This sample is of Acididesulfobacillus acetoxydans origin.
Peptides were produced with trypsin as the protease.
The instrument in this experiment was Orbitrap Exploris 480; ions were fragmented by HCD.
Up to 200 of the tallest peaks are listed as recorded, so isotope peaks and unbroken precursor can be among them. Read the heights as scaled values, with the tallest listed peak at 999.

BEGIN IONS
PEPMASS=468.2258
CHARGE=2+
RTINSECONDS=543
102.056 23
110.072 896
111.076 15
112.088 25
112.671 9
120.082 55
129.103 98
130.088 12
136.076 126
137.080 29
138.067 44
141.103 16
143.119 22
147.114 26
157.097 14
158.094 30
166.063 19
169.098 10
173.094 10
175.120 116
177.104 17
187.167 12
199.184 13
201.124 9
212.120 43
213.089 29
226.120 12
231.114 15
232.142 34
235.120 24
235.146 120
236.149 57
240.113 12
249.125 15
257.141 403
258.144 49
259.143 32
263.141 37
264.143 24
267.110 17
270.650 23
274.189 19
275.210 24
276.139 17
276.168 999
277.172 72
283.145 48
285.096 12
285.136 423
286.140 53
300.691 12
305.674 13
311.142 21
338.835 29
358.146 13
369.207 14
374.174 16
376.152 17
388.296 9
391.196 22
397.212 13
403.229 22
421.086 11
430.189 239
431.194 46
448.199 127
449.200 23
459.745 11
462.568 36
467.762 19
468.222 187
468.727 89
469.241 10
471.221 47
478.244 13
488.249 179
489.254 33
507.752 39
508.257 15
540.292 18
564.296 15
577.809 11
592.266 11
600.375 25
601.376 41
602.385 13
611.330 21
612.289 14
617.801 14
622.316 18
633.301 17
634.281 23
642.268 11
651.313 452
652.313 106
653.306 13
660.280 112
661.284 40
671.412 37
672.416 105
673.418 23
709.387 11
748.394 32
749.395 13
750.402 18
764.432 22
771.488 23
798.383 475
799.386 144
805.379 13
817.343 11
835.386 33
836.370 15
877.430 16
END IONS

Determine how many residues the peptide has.
Length: 7 residues.

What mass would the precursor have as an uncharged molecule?
From (m/z − 1.00728) × 2 we get 934.437 Da.

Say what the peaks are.
175.12 = y1 +R | 276.17 = y2 +T | 391.20 = y3 +D | 488.25 = y4 +P | 651.31 = y5 +Y | 798.38 = y6 +F | 285.14 = b2 +HF | 448.20 = b3 +Y | 660.28 = b5 +PD | 158.09 = y1-NH3 | 259.14 = y2-NH3 | 471.22 = y4-NH3 | 633.30 = y5-H2O | 634.28 = y5-NH3 | 430.19 = b3-H2O | 642.27 = b5-H2O | 257.14 = a2 | 468.22 = p²⁺ | 213.09 = internal PD | 283.15 = internal FY-CO | 311.14 = internal FY | 376.15 = internal YPD | 110.07 = imm H | 112.09 = imm R-NH3 | 120.08 = imm F | 136.08 = imm Y | 111.08 = imm H M+1 | 137.08 = imm Y M+1 | 258.14 = a2 M+1 | 277.17 = y2 M+1 | 286.14 = b2 M+1 | 431.19 = b3-H2O M+1 | 449.20 = b3 M+1 | 468.73 = p²⁺ M+1 | 489.25 = y4 M+1 | 652.31 = y5 M+1 | 661.28 = b5 M+1 | 799.39 = y6 M+1

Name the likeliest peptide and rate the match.
HFYPDTR (0.99)

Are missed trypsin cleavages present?
There are none.

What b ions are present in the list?
b2, b3 and b5.